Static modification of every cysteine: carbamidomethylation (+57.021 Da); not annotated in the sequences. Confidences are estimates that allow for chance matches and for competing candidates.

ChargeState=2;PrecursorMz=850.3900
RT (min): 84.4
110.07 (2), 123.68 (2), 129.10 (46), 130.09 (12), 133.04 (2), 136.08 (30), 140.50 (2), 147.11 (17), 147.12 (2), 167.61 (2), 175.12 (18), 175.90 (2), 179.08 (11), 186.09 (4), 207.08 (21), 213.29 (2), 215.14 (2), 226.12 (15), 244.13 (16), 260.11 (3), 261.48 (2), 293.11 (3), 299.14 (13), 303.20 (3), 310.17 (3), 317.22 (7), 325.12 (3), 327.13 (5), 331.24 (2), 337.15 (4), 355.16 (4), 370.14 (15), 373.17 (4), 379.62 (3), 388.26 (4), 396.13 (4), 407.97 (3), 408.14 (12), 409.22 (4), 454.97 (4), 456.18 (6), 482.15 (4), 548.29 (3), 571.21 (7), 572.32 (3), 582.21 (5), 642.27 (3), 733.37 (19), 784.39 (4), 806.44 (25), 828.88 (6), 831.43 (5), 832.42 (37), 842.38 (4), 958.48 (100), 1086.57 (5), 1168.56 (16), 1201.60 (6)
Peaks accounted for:
147.11  y1
317.22  y3
388.26  y4
548.29  y5
733.37  y8
958.48  y10
1086.57  y11
1201.60  y12
207.08  b1
370.14  b2
129.10  y1-H2O
130.09  y1-NH3
179.08  a1
186.09  internal QG
226.12  internal PQ
244.13  internal DK
293.11  internal YE
355.16  internal EDK-H2O
373.17  internal EDK
408.14  internal YED
133.04  imm(C(cam))
136.08  imm(Y)
Likeliest peptide: [Carbamyl]-YYEDKPQGGACAGLK
ID confidence: 0.99
Could also be: none
PTMs: carbamylation on the N-terminus
Elemental formula: C73H110N20O25S
Bonds covered: 10 of 14
Protein's organism: Homo sapiens

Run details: Species sampled: Homo sapiens. Experimental condition: strain: HEK293T; material: cells; method: Q Exactive, data-dependent MS/MS. The digest was prepared with trypsin. Fragment ions were generated by HCD.